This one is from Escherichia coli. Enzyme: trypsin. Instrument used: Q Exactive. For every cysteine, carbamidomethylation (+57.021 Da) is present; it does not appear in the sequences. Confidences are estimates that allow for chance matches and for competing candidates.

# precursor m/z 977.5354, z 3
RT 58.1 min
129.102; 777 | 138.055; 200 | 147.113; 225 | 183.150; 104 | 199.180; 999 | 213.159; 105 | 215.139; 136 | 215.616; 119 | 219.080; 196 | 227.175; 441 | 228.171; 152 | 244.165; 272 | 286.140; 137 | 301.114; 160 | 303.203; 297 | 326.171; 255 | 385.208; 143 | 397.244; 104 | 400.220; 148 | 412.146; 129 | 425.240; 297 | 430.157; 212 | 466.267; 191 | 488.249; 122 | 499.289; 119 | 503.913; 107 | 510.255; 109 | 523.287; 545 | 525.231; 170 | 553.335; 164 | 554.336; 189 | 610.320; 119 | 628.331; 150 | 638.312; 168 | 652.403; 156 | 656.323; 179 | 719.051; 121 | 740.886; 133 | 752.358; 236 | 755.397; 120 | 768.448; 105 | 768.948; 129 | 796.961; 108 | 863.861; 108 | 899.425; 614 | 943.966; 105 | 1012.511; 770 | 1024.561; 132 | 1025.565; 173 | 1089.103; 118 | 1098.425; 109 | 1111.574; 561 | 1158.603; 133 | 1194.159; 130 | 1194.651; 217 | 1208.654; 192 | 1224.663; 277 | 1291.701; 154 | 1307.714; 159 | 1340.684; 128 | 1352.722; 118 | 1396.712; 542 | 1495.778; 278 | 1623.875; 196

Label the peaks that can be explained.
147.113 → y1 +K
303.203 → y3 +GV
466.267 → y4 +Y
523.287 → y5 +G
638.312 → y6 +D
752.358 → y7 +N
899.425 → y8 +F
1012.511 → y9 +I
1111.574 → y10 +V
1224.663 → y11 +I
1396.712 → y13 +GD
1495.778 → y14 +V
1623.875 → y15 +K
1024.561 → y19^2
1352.722 → y25^2
227.175 → b2 +IL
656.323 → b6
755.397 → b7 +V
1208.654 → b11
1307.714 → b12 +V
129.102 → y1-H2O
228.171 → y2-H2O
510.255 → b5-NH3
199.180 → a2
628.331 → a6
213.159 → internal IV
286.140 → internal GEV
301.114 → internal ENG
326.171 → internal PLD
385.208 → internal VGDI
400.220 → internal KVGD
425.240 → internal PLDV
430.157 → internal ENGE
553.335 → internal PLDVK
652.403 → internal PLDVKV

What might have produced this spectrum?
ILENGEVKPLDVKVGDIVIFNDGYGVK 99%

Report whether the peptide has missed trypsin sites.
The chain stayed uncut after K13, which makes 1.

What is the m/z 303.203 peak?
The peak at m/z 303.203 is y3: the last 3 residues (GVK), charge 1+.